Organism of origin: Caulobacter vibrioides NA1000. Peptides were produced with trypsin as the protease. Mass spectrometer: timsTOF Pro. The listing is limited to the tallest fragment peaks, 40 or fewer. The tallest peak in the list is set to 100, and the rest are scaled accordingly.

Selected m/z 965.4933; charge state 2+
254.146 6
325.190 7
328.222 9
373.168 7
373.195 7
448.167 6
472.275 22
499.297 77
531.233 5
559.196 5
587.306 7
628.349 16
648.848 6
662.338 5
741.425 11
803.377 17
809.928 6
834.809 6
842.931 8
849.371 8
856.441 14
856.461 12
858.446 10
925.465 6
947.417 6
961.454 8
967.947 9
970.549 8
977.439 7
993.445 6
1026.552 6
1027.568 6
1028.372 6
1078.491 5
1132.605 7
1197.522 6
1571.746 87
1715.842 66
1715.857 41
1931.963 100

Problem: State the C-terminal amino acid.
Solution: R (arginine).

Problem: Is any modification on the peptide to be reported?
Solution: No.

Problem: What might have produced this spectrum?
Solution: TLIGSDDTTGLDLEPVQR [very high]

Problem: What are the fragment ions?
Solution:
328.222 b3
472.275 b5
499.297 y4
587.306 b6
628.349 y5
741.425 y6
803.377 b8
856.461 y7
961.454 b10
1026.552 y9
1715.842 y16

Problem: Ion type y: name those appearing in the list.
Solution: y4, y5, y6, y7, y9 and y16.